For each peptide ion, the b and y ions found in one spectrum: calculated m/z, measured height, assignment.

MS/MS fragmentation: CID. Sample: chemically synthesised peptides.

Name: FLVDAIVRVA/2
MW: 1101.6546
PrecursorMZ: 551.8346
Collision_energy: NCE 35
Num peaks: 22
189.123 13 y2
261.160 36 b2
279.192 1 y5^2
345.224 37 y3
360.228 11 b3
372.224 1 y7^2
421.758 6 y8^2
444.293 47 y4
457.777 100 b8^2
475.255 10 b4
478.300 1 y9^2
507.311 97 b9^2
546.292 1 b5
557.377 17 y5
628.414 15 y6
659.376 26 b6
743.441 41 y7
758.445 21 b7
842.509 50 y8
914.546 56 b8
955.594 1 y9
1013.614 1 b9

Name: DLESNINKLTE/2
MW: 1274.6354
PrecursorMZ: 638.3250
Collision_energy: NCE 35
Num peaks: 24
229.118 3 b2
249.108 40 y2
358.161 5 b3
359.211 1 y6^2
362.192 7 y3
416.232 1 y7^2
445.193 3 b4
457.733 1 b8^2
490.287 5 y4
514.275 10 b9^2
524.269 11 y9^2
559.236 5 b5
564.798 82 b10^2
580.812 2 y10^2
604.330 18 y5
672.320 12 b6
717.414 9 y6
786.363 5 b7
831.457 5 y7
914.458 21 b8
918.489 11 y8
1027.542 100 b9
1047.532 5 y9
1128.589 51 b10

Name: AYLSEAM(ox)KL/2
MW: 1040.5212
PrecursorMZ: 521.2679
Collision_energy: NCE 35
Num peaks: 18
235.108 53 b2
260.197 10 y2
304.160 1 y5^2
348.192 30 b3
404.218 30 y7^2
407.232 8 y3
435.224 9 b4
455.721 25 b8^2
478.269 20 y4
485.749 8 y8^2
564.266 9 b5
607.312 19 y5
635.304 3 b6
694.344 100 y6
782.339 17 b7
807.428 84 y7
910.434 20 b8
970.491 1 y8

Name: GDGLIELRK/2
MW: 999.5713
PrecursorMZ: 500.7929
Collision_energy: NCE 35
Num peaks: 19
147.113 1 y1
173.056 2 b2
230.077 6 b3
273.174 1 y4^2
303.214 4 y2
329.716 5 y5^2
343.161 11 b4
386.258 4 y6^2
414.769 100 y7^2
416.298 17 y3
456.245 4 b5
472.282 6 y8^2
545.341 38 y4
585.288 2 b6
658.425 44 y5
698.372 1 b7
771.509 1 y6
828.530 2 y7
854.473 6 b8